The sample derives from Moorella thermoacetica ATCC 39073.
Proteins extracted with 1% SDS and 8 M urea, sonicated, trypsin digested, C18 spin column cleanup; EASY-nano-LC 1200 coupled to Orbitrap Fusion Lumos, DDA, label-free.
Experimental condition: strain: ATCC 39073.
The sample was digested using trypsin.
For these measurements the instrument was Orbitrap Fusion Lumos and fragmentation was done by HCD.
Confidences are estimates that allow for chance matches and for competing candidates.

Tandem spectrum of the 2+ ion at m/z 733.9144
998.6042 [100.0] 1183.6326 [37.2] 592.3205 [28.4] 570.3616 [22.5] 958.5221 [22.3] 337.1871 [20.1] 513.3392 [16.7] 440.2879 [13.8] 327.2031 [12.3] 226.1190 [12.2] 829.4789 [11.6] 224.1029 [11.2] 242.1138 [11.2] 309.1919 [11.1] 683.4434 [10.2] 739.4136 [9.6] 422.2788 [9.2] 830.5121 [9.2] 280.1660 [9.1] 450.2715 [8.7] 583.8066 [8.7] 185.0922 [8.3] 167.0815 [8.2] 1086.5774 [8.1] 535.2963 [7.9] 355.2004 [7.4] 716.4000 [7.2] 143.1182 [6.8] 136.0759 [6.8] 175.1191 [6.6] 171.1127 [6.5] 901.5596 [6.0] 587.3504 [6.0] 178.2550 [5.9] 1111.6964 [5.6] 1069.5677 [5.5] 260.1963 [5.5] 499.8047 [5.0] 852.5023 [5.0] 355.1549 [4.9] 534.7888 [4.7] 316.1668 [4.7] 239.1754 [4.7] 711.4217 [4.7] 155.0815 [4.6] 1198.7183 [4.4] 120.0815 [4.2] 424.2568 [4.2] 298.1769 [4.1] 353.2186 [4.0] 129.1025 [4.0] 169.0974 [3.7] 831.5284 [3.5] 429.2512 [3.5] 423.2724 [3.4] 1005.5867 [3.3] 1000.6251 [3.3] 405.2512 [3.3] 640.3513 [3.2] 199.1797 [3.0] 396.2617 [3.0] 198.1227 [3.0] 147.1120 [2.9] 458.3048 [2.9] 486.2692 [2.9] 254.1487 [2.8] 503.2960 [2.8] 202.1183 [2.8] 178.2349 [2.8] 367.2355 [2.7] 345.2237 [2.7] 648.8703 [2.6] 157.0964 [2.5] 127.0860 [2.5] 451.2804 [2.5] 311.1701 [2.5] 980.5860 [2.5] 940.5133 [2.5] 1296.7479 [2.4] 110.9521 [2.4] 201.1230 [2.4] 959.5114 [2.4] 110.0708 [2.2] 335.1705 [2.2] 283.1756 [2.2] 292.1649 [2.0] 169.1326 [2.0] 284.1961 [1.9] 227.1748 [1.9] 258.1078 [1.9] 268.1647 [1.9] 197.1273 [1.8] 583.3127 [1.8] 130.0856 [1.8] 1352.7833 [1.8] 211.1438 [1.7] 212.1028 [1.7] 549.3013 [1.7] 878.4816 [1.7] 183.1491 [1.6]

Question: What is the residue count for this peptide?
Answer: Residues: 13.

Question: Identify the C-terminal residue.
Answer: Arginine (R)

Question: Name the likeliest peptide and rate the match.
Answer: GLLPQELEELAVR - 99%

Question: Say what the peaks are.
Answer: 143.1182: a2+ | 171.1127: b2+ | 175.1191: y1+ | 284.1961: b3+ | 345.2237: y3+ | 458.3048: y4+ | 534.7888: y9-H2O++ | 583.3127: y10-H2O++ | 583.8066: y10-NH3++ | 587.3504: y5+ | 592.3205: y10++ | 640.3513: y11-NH3++ | 648.8703: y11++ | 716.4000: y6+ | 829.4789: y7+ | 940.5133: y8-H2O+ | 958.5221: y8+ | 1086.5774: y9+ | 1183.6326: y10+